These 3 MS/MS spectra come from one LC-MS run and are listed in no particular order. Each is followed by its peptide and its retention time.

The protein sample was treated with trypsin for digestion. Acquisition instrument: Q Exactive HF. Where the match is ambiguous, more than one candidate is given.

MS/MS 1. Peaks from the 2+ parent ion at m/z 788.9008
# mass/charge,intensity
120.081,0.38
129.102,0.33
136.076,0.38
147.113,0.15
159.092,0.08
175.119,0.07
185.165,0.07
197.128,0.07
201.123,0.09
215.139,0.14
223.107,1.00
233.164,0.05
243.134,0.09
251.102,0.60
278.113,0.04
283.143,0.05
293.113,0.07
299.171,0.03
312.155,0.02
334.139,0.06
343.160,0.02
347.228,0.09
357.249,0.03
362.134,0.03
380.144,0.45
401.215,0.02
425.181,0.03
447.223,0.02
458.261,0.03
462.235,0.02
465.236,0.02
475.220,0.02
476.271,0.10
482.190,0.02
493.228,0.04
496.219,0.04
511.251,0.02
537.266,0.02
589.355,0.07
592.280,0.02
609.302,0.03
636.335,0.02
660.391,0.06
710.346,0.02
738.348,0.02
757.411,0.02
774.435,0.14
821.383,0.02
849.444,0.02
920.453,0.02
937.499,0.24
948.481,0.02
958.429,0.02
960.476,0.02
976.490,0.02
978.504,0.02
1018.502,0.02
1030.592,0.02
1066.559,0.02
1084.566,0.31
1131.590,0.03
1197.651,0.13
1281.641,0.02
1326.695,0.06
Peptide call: SYEIFYNALETVK
Reliability: very strong, 99%
Other candidates: nothing close
Annotated peaks: immonium F = 120.081; y1-H2O = 129.102; immonium Y = 136.076; y1 = 147.113; internal-TV = 201.123; internal-EI-CO = 215.139; a2 = 223.107; internal-EI = 243.134; b2 = 251.102; internal-YN = 278.113; internal-YE = 293.113; internal-NAL = 299.171; y3 = 347.228; b3-H2O = 362.134; b3 = 380.144; internal-FYN = 425.181; y4-H2O = 458.261; internal-YNAL = 462.235; a4 = 465.236; b4-H2O = 475.220; y4 = 476.271; b4 = 493.228; internal-FYNA = 496.219; y5 = 589.355; y6 = 660.391; y7-NH3 = 757.411; y7 = 774.435; y8 = 937.499; y9-H2O = 1066.559; y9 = 1084.566; y10 = 1197.651; y11 = 1326.695
Recorded at 67.3 min

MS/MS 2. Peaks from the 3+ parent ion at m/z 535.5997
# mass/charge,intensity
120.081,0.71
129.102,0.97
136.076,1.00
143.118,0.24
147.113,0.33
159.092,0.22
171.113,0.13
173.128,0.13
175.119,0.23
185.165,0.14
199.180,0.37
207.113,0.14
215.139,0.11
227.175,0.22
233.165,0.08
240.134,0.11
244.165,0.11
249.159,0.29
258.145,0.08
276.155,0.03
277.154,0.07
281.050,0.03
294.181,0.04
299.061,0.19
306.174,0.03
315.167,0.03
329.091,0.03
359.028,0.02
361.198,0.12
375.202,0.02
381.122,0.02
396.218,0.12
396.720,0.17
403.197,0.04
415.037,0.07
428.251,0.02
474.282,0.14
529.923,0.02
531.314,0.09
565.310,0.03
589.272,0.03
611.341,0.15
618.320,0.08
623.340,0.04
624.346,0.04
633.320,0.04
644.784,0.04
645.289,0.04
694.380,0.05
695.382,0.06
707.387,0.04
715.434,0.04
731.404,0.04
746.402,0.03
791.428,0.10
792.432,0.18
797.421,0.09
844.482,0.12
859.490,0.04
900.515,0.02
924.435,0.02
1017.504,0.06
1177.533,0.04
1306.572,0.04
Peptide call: KAVEC(cam)GYWHLWR
Reliability: very strong, 99%
Other candidates: nothing close
Annotated peaks: immonium Y = 136.076; immonium W = 159.092; y1 = 175.119; y4²⁺ = 306.174; y2 = 361.198; internal-C(cam)GY = 381.122; b4 = 428.251; y3 = 474.282; parent-NH3³⁺ = 529.923; y8²⁺ = 589.272; y4 = 611.341; y9-H2O²⁺ = 644.784; y9-H2O²⁺+i = 645.289; y5 = 797.421; y7 = 1017.504; y8 = 1177.533; y9 = 1306.572
Recorded at 36.4 min

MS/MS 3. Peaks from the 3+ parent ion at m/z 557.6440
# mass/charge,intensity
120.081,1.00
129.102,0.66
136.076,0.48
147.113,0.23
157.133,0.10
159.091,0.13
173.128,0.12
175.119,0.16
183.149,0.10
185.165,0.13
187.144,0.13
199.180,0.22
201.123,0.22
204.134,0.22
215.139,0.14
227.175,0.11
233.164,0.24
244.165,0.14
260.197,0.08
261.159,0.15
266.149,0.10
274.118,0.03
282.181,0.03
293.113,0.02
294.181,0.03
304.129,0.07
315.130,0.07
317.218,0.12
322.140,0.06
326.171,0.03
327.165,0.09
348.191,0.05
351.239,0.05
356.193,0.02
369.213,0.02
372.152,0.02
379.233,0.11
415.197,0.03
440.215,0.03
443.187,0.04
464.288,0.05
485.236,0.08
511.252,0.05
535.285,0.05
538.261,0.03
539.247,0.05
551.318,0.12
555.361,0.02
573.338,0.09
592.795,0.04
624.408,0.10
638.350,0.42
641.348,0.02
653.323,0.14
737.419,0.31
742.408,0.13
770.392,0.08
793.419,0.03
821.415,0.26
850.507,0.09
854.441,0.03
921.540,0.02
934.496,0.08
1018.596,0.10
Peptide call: LGANEAPPAIVSSFLGK
Reliability: very strong, 99%
Other candidates: nothing close
Annotated peaks: immonium F = 120.081; y1-H2O = 129.102; y1 = 147.113; y2 = 204.134; internal-FL-CO = 233.164; internal-FL = 261.159; internal-APP = 266.149; internal-PAI = 282.181; internal-SSF-H2O = 304.129; internal-ANE = 315.130; y3 = 317.218; internal-SSF = 322.140; internal-SFL = 348.191; b4 = 356.193; y7²⁺ = 369.213; internal-GANE = 372.152; internal-PPAI = 379.233; y4 = 464.288; b5 = 485.236; b6-H2O = 538.261; b6-NH3 = 539.247; y5 = 551.318; y6 = 638.350; b7 = 653.323; y7 = 737.419; a9 = 793.419; b9 = 821.415; y8 = 850.507; y9 = 921.540; b10 = 934.496; y10 = 1018.596
Recorded at 69.2 min